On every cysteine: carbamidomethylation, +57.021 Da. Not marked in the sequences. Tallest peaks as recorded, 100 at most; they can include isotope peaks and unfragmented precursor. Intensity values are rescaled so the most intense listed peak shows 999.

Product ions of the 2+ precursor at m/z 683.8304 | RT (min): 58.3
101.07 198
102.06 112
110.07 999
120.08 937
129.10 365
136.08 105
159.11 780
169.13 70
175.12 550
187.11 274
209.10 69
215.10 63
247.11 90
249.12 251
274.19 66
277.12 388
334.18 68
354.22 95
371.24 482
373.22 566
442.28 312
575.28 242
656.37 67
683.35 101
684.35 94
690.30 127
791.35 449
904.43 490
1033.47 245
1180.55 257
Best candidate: SVFELTDSDPTR
Probability correct: 99%
Modified residues: none; Chemical formula: C58H91N15O23; Theoretical neutral mass: 1365.6412 Da; Mass error: +3.7 ppm; Bond coverage: 8 of 11; Residues whose order the peaks leave open: S1-V2, S8-D9, P10-T11
Peak assignments:
102.06 → imm E
120.08 → imm F
159.11 → a2
175.12 → y1
187.11 → b2
249.12 → internal FE-CO
277.12 → internal FE
334.18 → b3
373.22 → y3
575.28 → y5
690.30 → y6
791.35 → y7
904.43 → y8
1033.47 → y9
1180.55 → y10

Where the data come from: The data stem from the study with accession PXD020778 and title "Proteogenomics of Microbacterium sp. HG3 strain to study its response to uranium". Sample origin: Microbacterium sp. The sample: strain: HG3. Digest: trypsin. Which instrument? Q Exactive HF.